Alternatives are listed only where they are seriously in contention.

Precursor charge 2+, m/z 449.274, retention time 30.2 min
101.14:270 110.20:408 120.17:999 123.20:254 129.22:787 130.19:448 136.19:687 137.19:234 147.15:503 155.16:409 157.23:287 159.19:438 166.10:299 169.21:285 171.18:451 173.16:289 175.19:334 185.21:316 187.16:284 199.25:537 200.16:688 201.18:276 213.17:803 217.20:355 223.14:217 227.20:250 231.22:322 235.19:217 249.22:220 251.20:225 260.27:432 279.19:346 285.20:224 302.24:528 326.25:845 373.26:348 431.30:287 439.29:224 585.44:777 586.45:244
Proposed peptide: AGALPDILK [0.99]
Chemical formula: C41H72N10O12
Explained intensity: 26%
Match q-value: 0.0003
Protein: Uncharacterized protein LOC725122 isoform X1 (LOC725122, A0A7M7G267)
Species: Apis mellifera
Measured neutral mass: 896.533 Da
Residues the ladder does not order: A1-A3, P5-D6
Fragment assignments: 147.15 [y1 +K] | 260.27 [y2 +L] | 373.26 [y3 +I] | 585.44 [y5 +PD] | 200.16 [b3 +AGA] | 101.14 [a2] | 285.20 [a4] | 129.22 [b2 or y1-H2O] | 586.45 [y5+i]

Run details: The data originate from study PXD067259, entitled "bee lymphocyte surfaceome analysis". Sample from Apis mellifera. Experimental condition: material: hemocytes; extract: cell-surface tryptic shaving peptides. enzyme=trypsin. Instrument and fragmentation method: Orbitrap Exploris 240, HCD. Fragments were measured at unit resolution, so match them within 0.5 m/z.